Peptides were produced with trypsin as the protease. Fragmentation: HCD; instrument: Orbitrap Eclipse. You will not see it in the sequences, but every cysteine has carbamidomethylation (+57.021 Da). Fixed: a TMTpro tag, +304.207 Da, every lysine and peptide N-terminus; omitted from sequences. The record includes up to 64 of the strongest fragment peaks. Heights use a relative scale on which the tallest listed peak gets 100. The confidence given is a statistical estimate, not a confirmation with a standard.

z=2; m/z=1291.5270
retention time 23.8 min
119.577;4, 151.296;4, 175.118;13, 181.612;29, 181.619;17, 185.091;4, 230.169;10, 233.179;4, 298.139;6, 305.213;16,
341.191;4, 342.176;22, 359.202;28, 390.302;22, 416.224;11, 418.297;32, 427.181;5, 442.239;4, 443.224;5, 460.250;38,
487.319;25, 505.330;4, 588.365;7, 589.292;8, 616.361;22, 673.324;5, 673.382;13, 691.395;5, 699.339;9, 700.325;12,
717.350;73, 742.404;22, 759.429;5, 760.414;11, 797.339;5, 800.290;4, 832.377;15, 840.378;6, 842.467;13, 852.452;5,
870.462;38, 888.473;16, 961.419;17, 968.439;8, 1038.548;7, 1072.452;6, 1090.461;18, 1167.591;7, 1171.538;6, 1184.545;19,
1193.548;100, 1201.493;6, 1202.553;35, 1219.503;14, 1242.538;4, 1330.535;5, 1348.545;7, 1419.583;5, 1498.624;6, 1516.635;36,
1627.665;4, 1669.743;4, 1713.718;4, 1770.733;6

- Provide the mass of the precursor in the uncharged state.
  M = (m/z − 1.00728) × 2 = 2581.039 Da.

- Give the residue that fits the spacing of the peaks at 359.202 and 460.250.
  The interval measures 101.048 and matches threonine (T), residue mass 101.048.

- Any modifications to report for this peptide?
  Yes, the peptide carries phosphorylation on S2 and phosphorylation on S5.

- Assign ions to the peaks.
  175.118 is y1 | 185.091 is int(PS) | 298.139 is int(PAE) | 305.213 is whole tag | 341.191 is y3-H2O | 342.176 is y3-NH3 | 359.202 is y3 | 390.302 is a1 | 418.297 is b1 | 427.181 is int(PAEE) | 442.239 is y4-H2O | 443.224 is y4-NH3 | 460.250 is y4 | 487.319 is b2-H3PO4 | 589.292 is y5 | 616.361 is b3-H3PO4 | 673.382 is b4-H3PO4 | 699.339 is y6-H2O | 700.325 is y6-NH3 | 717.350 is y6 | 832.377 is y7 | 840.378 is b5-H3PO4 | 961.419 is y8 | 968.439 is b6-H3PO4 | 1072.452 is y9-H2O | 1090.461 is y9 | 1201.493 is y10-H2O | 1219.503 is y10 | 1242.538 is parent-H3PO4++ | 1330.535 is y11-H2O | 1348.545 is y11 | 1419.583 is y12 | 1498.624 is y13-H2O | 1516.635 is y13 | 1627.665 is y14-NH3 | 1713.718 is y15-H3PO4 | 1770.733 is y16-H3PO4

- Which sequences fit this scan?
  LS[+79.9663]EGS[+79.9663]QPAEEEEDQETPSR (confident, 99%)

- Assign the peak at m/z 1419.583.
  m/z 1419.583 is labelled y12, which refers to the last 12 residues (AEEEEDQETPSR), charge 1+.